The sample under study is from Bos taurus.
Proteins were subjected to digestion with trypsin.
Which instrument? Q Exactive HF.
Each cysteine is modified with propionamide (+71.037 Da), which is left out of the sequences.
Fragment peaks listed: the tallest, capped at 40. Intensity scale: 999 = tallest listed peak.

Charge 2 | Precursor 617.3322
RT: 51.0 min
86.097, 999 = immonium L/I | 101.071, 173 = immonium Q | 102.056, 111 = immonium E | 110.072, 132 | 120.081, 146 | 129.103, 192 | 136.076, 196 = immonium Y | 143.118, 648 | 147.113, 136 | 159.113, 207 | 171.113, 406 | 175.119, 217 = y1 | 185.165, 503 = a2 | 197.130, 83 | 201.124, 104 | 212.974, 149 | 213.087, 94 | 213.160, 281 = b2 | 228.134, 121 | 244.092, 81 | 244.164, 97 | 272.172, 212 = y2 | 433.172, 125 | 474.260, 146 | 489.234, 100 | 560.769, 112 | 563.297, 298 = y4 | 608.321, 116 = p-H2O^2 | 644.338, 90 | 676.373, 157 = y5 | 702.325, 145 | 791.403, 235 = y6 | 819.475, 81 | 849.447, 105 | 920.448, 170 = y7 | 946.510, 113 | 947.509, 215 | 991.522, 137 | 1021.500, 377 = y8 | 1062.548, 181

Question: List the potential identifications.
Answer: VLTEDIYQPR
Conf.: 0.90
Close rivals: none

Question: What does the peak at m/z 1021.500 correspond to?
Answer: m/z 1021.500 is assigned as y8, that is, the last 8 residues (TEDIYQPR), charge 1+.